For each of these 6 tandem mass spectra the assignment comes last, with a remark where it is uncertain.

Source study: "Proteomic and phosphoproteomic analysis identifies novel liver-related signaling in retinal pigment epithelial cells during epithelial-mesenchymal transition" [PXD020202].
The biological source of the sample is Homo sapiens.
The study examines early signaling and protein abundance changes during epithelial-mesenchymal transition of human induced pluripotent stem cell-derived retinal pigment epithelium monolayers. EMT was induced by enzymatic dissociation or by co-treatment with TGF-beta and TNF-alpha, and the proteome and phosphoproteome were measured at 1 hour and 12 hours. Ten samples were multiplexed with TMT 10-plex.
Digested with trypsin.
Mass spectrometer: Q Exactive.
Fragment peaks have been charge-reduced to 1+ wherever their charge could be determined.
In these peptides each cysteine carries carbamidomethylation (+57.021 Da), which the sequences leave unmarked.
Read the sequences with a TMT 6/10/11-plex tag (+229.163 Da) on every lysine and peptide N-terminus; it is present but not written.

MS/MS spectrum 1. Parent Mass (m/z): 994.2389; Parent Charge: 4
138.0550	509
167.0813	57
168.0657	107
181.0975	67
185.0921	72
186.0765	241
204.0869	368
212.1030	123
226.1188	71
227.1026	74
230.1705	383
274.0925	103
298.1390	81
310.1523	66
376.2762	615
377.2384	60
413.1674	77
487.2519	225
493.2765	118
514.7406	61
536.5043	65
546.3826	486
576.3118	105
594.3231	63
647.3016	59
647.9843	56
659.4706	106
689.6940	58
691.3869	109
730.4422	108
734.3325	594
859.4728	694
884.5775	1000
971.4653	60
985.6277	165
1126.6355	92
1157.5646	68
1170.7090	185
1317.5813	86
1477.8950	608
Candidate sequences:
#1 CGEASPPSAACGS[Phospho]PASQLVATPSLELGPIPAGEEK: 35%
#2 CGEASPPSAACGSPASQLVAT[Phospho]PSLELGPIPAGEEK: 15%
#3 other: 50%
Too few site-determining ions to place the modification firmly.
Ions assigned, assuming the first: 226.12 [PAG internal], 230.17 [whole tag], 376.28 [y1], 647.30 [b4], 691.39 [y4], 734.33 [b5], 859.47 [y6], 1126.64 [y9], 1157.56 [b10], 1317.58 [b11]

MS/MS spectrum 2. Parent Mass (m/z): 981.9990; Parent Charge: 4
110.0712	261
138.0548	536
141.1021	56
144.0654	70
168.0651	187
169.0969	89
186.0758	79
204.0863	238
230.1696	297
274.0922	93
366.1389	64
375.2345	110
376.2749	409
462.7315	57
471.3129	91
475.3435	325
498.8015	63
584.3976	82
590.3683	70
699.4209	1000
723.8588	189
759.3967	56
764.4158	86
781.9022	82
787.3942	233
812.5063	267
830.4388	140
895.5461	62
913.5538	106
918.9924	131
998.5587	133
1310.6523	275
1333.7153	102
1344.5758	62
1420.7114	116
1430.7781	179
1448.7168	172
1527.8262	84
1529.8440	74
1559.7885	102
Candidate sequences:
#1 IGALDLTTSSSPTTTTQSPAAS[Phospho]PPPHTGQIPLDLSR: 20%
#2 IGALDLTTSSS[Phospho]PTTTTQSPAASPPPHTGQIPLDLSR: 20%
#3 IGALDLTTSSSPTTTTQS[Phospho]PAASPPPHTGQIPLDLSR: 15%
#4 IGALDLTTS[Phospho]SSPTTTTQSPAASPPPHTGQIPLDLSR: 5%
#5 other: 40%
Too few site-determining ions to place the modification firmly.
Ions assigned, assuming the first: 110.07 [imm(H)], 230.17 [whole tag], 375.23 [y3], 471.31 [b3], 584.40 [b4], 699.42 [b5], 764.42 [y14^2+], 812.51 [b6], 895.55 [b7-H2O], 913.55 [b7], 998.56 [y9], 1333.72 [y12], 1430.78 [y13], 1527.83 [y14]

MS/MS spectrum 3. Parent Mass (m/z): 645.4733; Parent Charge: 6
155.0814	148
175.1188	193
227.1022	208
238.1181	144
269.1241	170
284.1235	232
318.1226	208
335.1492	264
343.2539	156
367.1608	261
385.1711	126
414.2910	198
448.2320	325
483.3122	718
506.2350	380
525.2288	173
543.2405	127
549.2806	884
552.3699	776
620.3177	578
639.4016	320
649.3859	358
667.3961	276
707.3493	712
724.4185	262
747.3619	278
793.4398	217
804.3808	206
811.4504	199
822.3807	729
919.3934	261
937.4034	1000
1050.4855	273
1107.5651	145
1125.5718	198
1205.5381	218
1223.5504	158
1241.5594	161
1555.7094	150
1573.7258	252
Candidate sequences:
#1 LAS[Phospho]PSGSTSSGLEVVAPEGTSAPGGGPGTLDDSATICR: 90%
Bonds covered: 12 of 37
Ions assigned: 155.08 [PG internal], 175.12 [y1], 227.10 [PE internal], 269.12 [PGGG internal], 284.12 [PEG internal], 318.12 [y2-NH3], 335.15 [y2], 343.25 [b1], 385.17 [PEGT internal], 414.29 [b2], 448.23 [y3], 483.31 [b3-H3PO4], 543.24 [PEGTSA internal], 549.28 [y4], 620.32 [y5], 667.40 [b5-H3PO4], 707.35 [y6], 724.42 [b6-H3PO4], 747.36 [b5-H2O], 804.38 [b6-H2O], 811.45 [b7-H3PO4], 919.39 [y8-H2O], 937.40 [y8], 1050.49 [y9], 1223.55 [b11-H2O], 1241.56 [b11], 1555.71 [y16-H2O], 1573.73 [y16]

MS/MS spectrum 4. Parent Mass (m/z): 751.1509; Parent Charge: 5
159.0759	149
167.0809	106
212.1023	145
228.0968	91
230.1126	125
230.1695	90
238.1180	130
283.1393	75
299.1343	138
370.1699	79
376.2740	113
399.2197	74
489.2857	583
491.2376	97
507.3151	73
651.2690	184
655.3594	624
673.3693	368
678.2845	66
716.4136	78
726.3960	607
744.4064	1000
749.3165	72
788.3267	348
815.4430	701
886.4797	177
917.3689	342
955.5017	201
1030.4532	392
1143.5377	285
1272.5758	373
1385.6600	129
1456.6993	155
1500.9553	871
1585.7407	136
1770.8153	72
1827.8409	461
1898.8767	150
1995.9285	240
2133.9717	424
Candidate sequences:
#1 STAPSAAASASASAAASS[Phospho]PAGGGAEALELLEHCGVCR: 40%
#2 STAPSAAAS[Phospho]ASASAAASSPAGGGAEALELLEHCGVCR: 20%
#3 STAPSAAASAS[Phospho]ASAAASSPAGGGAEALELLEHCGVCR: 15%
#4 STAPSAAASASAS[Phospho]AAASSPAGGGAEALELLEHCGVCR: 10%
Too few site-determining ions to place the modification firmly.
Ions assigned, assuming the first: 159.08 [SA internal], 212.10 [SAA-H2O internal], 230.11 [SAA internal], 230.17 [whole tag], 283.14 [PAGG internal], 489.29 [b3], 491.24 [y4], 651.27 [y5], 655.36 [b5-H2O], 673.37 [b5], 716.41 [a6], 726.40 [b6-H2O], 744.41 [b6], 788.33 [y6], 815.44 [b7], 886.48 [b8], 917.37 [y7], 955.50 [b9-H2O], 1030.45 [y8], 1143.54 [y9], 1272.58 [y10], 1385.66 [y11], 1456.70 [y12], 1585.74 [y13], 1770.82 [y16], 1827.84 [y17], 1898.88 [y18], 1995.93 [y19]

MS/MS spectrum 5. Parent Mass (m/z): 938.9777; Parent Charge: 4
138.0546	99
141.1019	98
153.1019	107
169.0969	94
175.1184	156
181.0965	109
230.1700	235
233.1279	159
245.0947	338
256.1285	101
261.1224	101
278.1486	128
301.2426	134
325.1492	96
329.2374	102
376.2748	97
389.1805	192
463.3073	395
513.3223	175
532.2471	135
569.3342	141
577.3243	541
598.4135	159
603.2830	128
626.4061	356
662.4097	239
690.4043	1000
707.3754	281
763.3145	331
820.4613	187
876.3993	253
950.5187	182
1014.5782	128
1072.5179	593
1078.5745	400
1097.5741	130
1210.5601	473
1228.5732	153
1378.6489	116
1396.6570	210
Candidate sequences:
#1 RNSPMAQT[Phospho]PPCHLPNIPGVTSPGTLIEDSK: 25%
#2 RNS[Phospho]PMAQTPPCHLPNIPGVTSPGTLIEDSK: 20%
#3 RNSPMAQTPPCHLPNIPGVTS[Phospho]PGTLIEDSK: 10%
#4 other: 45%
Too few site-determining ions to place the modification firmly.
Ions assigned, assuming the first: 230.17 [whole tag], 376.27 [y1], 463.31 [y2], 569.33 [b3-H2O], 707.38 [y4], 820.46 [y5], 1097.57 [b8-H3PO4]

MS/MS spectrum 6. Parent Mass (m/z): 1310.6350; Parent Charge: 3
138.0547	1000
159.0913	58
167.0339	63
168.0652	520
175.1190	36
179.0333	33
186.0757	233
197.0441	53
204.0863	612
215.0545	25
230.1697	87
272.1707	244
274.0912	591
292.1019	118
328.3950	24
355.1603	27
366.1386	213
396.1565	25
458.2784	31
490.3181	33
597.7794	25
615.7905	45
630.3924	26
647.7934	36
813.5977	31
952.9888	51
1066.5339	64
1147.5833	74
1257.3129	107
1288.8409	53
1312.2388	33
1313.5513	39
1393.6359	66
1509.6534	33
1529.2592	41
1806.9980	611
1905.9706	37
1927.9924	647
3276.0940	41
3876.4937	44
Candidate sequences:
#1 VEM[Oxidation]GTSSQNDVDMSWIPQETLNQINKAS[Phospho]PR: 55%
#2 other: 45%
Ions assigned: 159.09 [imm(W)], 175.12 [y1], 230.17 [whole tag], 272.17 [y2], 458.28 [b2], 952.99 [y14^2+], 1393.64 [b11], 1807.00 [y14-H3PO4]